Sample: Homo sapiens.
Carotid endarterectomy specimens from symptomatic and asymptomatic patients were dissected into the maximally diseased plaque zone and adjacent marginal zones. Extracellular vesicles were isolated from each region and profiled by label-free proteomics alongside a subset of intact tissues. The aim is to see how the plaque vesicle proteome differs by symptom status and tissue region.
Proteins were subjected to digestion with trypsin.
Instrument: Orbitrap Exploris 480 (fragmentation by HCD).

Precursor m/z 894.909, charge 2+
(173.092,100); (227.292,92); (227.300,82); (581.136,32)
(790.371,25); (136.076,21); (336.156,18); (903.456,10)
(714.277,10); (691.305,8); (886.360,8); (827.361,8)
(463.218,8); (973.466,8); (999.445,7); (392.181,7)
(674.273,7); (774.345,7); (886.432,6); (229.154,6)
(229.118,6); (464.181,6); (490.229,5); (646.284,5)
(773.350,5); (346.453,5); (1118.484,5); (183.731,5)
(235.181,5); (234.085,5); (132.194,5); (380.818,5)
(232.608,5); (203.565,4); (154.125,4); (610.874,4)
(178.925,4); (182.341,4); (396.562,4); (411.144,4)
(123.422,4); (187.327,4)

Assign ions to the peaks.
Y immonium at 136.076, y2 at 173.092, b2 at 229.118, y3 at 336.156, b3 at 392.181, b4 at 463.218, b6-NH3 at 674.273, b6 at 691.305, b7-NH3 at 773.350, b7 at 790.371, y9 at 886.360, b8-NH3 at 886.432, b8 at 903.456, b9-NH3 at 973.466, y10 at 999.445

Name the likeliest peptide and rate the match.
DLYANNVLSGGTTM(+15.99)YPG
Certainty: 0.99
Also possible: none in contention